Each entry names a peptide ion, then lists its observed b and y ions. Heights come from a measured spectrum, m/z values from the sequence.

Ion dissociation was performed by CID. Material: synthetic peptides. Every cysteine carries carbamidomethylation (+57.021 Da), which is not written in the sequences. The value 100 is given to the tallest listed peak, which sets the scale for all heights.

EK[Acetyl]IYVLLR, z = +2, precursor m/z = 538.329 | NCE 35
175.12: 7 "y1"
288.20: 31 "y2"
288.66: 3 "b4++"
300.16: 8 "b2"
388.76: 1 "y6++"
394.73: 72 "b6++"
401.29: 100 "y3"
413.24: 8 "b3"
473.81: 1 "y7++"
500.36: 46 "y4"
663.42: 94 "y5"
675.37: 3 "b5"
776.50: 60 "y6"
788.46: 2 "b6"
901.54: 2 "b7"

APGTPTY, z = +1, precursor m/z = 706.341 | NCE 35
283.13: 11 "y2"
327.17: 23 "b4"
380.18: 100 "y3"
424.22: 2 "b5"
481.23: 5 "y4"
525.27: 16 "b6"
538.25: 1 "y5"
635.30: 16 "y6"

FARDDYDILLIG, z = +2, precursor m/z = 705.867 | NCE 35
302.21: 1 "y3"
375.21: 1 "b3"
415.29: 1 "y4"
498.72: 1 "b8++"
555.27: 17 "b9++"
596.81: 2 "y10++"
605.27: 1 "b5"
611.81: 100 "b10++"
632.33: 2 "y11++"
643.40: 2 "y6"
668.35: 58 "b11++"
996.44: 4 "b8"
1109.53: 9 "b9"
1222.61: 20 "b10"

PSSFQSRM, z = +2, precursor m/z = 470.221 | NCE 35
150.06: 3 "y1"
185.09: 26 "b2"
261.13: 3 "y4++"
272.12: 7 "b3"
306.16: 5 "y2"
334.66: 3 "y5++"
378.18: 14 "y6++"
393.19: 32 "y3"
395.70: 46 "b7++"
419.19: 8 "b4"
421.69: 3 "y7++"
521.25: 39 "y4"
547.25: 5 "b5"
634.28: 1 "b6"
668.32: 30 "y5"
755.35: 100 "y6"
790.38: 3 "b7"
842.38: 51 "y7"

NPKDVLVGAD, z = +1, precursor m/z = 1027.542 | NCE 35
340.20: 2 "b3"
455.22: 2 "b4"
554.29: 10 "b5"
573.32: 2 "y6"
667.38: 22 "b6"
688.35: 2 "y7"
766.45: 100 "b7"
816.45: 49 "y8"
823.47: 22 "b8"
894.50: 79 "b9"
913.50: 11 "y9"

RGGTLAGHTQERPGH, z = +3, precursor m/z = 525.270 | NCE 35
156.08: 13 "y1"
310.15: 23 "y3"
362.18: 100 "y6++"
375.70: 100 "b8++"
412.70: 67 "y7++"
426.23: 90 "b9++"
466.25: 27 "y4"
481.23: 50 "y8++"
485.28: 7 "b5"
490.26: 37 "b10++"
509.74: 20 "y9++"
545.26: 10 "y10++"
554.78: 23 "b11++"
556.32: 20 "b6"
595.29: 47 "y5"
613.34: 57 "b7"
632.83: 67 "b12++"
681.36: 3 "b13++"
709.35: 10 "y14++"
709.87: 83 "b14++"
723.35: 67 "y6"
750.40: 23 "b8"
824.40: 83 "y7"

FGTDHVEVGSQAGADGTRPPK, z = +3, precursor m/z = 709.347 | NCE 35
244.17: 5 "y2"
249.16: 3 "y4++"
328.20: 31 "y6++"
329.15: 3 "b6++"
341.22: 23 "y3"
385.71: 5 "y7++"
393.67: 3 "b7++"
421.17: 17 "b4"
443.21: 3 "b8++"
449.74: 31 "y9++"
471.72: 9 "b9++"
485.26: 20 "y10++"
497.32: 17 "y4"
515.24: 9 "b10++"
549.29: 6 "y11++"
558.23: 28 "b5"
579.26: 27 "b11++"
592.80: 12 "y12++"
598.37: 14 "y5"
614.78: 33 "b12++"
621.32: 38 "y13++"
643.29: 23 "b13++"
655.39: 95 "y6"
657.30: 47 "b6"
670.85: 31 "y14++"
678.81: 20 "b14++"
735.37: 75 "y15++"
736.33: 5 "b15++"
764.84: 5 "b16++"
770.42: 81 "y7"
784.90: 78 "y16++"
786.34: 33 "b7"
815.36: 6 "b17++"
841.45: 41 "y8"
853.43: 77 "y17++"
885.41: 59 "b8"
893.41: 94 "b18++"
898.47: 100 "y9"
910.95: 20 "y18++"
941.94: 5 "b19++"
942.43: 19 "b9"
961.47: 12 "y19++"
969.51: 41 "y10"
989.98: 12 "y20++"
1029.46: 14 "b10"
1157.52: 14 "b11"
1228.56: 11 "b12"
1285.58: 3 "b13"
1471.64: 12 "b15"

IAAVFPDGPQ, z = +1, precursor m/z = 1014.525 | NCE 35
301.15: 1 "y3"
502.30: 5 "b5"
513.23: 100 "y5"
599.36: 1 "b6"
660.30: 64 "y6"
714.38: 8 "b7"
759.37: 6 "y7"
771.40: 14 "b8"
830.40: 7 "y8"
868.46: 6 "b9"
901.44: 3 "y9"

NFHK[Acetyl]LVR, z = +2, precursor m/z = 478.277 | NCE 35
175.12: 9 "y1"
262.12: 4 "b2"
274.19: 7 "y2"
285.15: 2 "b4++"
341.69: 24 "b5++"
347.72: 100 "y5++"
387.27: 9 "y3"
391.22: 2 "b6++"
399.18: 10 "b3"
421.26: 16 "y6++"
557.38: 27 "y4"
569.28: 5 "b4"
682.37: 5 "b5"
694.44: 38 "y5"
781.44: 8 "b6"

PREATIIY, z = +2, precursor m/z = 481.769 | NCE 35
182.08: 64 "y1"
227.62: 6 "b4++"
254.16: 12 "b2"
278.15: 2 "b5++"
295.17: 48 "y2"
334.69: 14 "b6++"
383.20: 3 "b3"
391.23: 82 "b7++"
433.24: 5 "y7++"
454.24: 14 "b4"
509.30: 1 "y4"
555.29: 5 "b5"
580.33: 4 "y5"
668.37: 100 "b6"
709.38: 22 "y6"
781.46: 93 "b7"
865.48: 1 "y7"

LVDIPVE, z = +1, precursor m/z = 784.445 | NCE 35
247.13: 2 "y2"
328.19: 11 "b3"
344.18: 100 "y3"
441.27: 12 "b4"
457.27: 5 "y4"
538.32: 4 "b5"
572.29: 2 "y5"
637.39: 13 "b6"

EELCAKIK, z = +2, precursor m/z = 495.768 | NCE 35
366.73: 50 "y6++"
422.72: 100 "b7++"
431.25: 50 "y7++"
459.33: 75 "y4"
619.36: 50 "y5"
732.44: 75 "y6"
844.42: 75 "b7"
861.49: 75 "y7"